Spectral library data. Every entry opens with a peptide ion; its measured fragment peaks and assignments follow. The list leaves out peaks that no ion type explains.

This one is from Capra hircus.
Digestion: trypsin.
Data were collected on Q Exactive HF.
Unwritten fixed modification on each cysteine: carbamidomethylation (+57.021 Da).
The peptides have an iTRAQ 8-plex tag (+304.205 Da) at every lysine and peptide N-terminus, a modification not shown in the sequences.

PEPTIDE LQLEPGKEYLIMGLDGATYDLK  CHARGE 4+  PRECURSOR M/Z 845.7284
101.07	9	Q immonium
102.05	13	E immonium
104.05	19	M immonium
136.08	100	Y immonium
143.12	9	internal-GL-28
171.11	10	internal-GL
173.06	8	internal-DG
237.12	34	internal-TY-28
265.12	9	internal-TY
279.10	10	internal-YD
286.14	9	internal-GLD
305.21	26	tag ion
380.14	10	internal-TYD
390.30	8	a1
417.18	8	internal-MGLD
418.29	66	b1
451.31	98	y1
546.35	65	b2
564.40	67	y2
659.44	36	b3
679.43	67	y3
687.93	10	b7^2+
688.43	13	b7^2+ isotope
716.42	13	internal-EPGK
752.45	35	b8^2+
760.48	10	a4
788.48	74	b4
833.98	53	b9^2+
834.48	66	b9^2+ isotope
842.49	32	y4
879.48	12	internal-PGKEY
890.53	67	b10^2+
891.02	92	b10^2+ isotope
943.54	21	y5
947.06	33	b11^2+
947.57	53	b11^2+ isotope
992.56	15	internal-PGKEYL
1041.11	13	b13^2+
1041.60	24	b13^2+ isotope
Match probability: 0.99

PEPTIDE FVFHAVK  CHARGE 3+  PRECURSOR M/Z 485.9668
110.07	100	H immonium
305.21	17	tag ion
418.24	3	b4^2+
424.28	6	a1
451.32	48	y1
523.35	5	a2
550.39	10	y2
551.35	26	b2
621.42	6	y3
670.42	9	a3
698.41	22	b3
Match probability: 0.95

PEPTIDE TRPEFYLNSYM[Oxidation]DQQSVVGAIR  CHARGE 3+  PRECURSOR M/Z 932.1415
101.07	15	Q immonium
136.08	100	Y immonium
158.09	9	y1-17
175.12	61	y1
228.13	12	internal-LN
271.18	11	y2-17
288.21	9	y2
394.73	27	b4^2+
416.26	50	y4
468.27	22	b5^2+
498.30	10	y5-17
515.33	31	y5
549.80	59	b6^2+
562.36	11	b2
606.34	51	b7^2+
614.40	27	y6
663.36	72	b8^2+
697.87	25	b9-18^2+
698.37	32	b9-17^2+
701.43	51	y7
706.88	24	b9^2+
788.44	20	b4
812.46	15	y8-17
829.49	36	y8
918.51	10	b5-17
935.52	24	b5
940.52	33	y9-17
957.55	50	y9
1070.59	27	a6
1072.57	40	y10
1081.56	13	b6-17
1098.59	33	b6
1155.61	24	y11-64
1183.67	22	a7
1211.66	16	b7
1325.71	19	b8
Match probability: 0.99

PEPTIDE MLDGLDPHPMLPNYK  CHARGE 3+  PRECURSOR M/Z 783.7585
104.05	5	M immonium
110.07	94	H immonium
136.08	7	Y immonium
201.11	35	internal-PM-28
207.12	52	internal-PH-28
212.10	14	internal-PN
229.10	47	internal-PM
235.12	100	internal-PH
305.21	21	tag ion
342.18	9	internal-PML
375.17	10	internal-PNY
408.25	12	a1
413.24	10	y4^2+
436.25	66	b1
451.31	25	y1
463.21	10	internal-PHPM
521.35	6	a2
549.34	21	b2
614.37	20	y2
664.36	43	b3
721.38	24	b4
728.42	9	y3
806.47	11	a5
825.47	72	y4
834.46	16	b5
931.48	8	b6-18
938.56	10	y5
949.49	97	b6
1166.66	18	y7
1183.59	4	b8
Match probability: 0.99

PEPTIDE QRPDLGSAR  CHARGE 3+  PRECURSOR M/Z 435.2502
101.07	19	Q immonium
112.09	53	R-17 immonium
158.09	39	y1-17
175.12	100	y1
185.09	10	internal-PD-28
213.09	25	internal-PD
229.13	14	y2-17
246.15	8	y2
295.19	17	b2^2+
316.16	7	y3-17
373.18	11	y4-17
390.21	38	y4
401.23	88	b4^2+
433.27	34	b1
486.28	32	b6^2+
503.29	90	y5
520.79	14	b7-18^2+
529.79	21	b7^2+
572.34	14	b2-17
618.32	24	y6
698.35	9	y7-17
715.37	48	y7
784.43	9	b4-17
Match probability: 0.99

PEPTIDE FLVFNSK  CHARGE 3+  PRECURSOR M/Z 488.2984
305.21	16	tag ion
424.28	21	a1
451.32	34	y1
452.28	100	b1
537.37	16	a2
538.35	20	y2
565.36	66	b2
635.36	8	y3-17
636.44	5	a3
652.39	9	y3
664.43	21	b3
782.43	5	y4-17
799.45	4	y4
Match probability: 0.99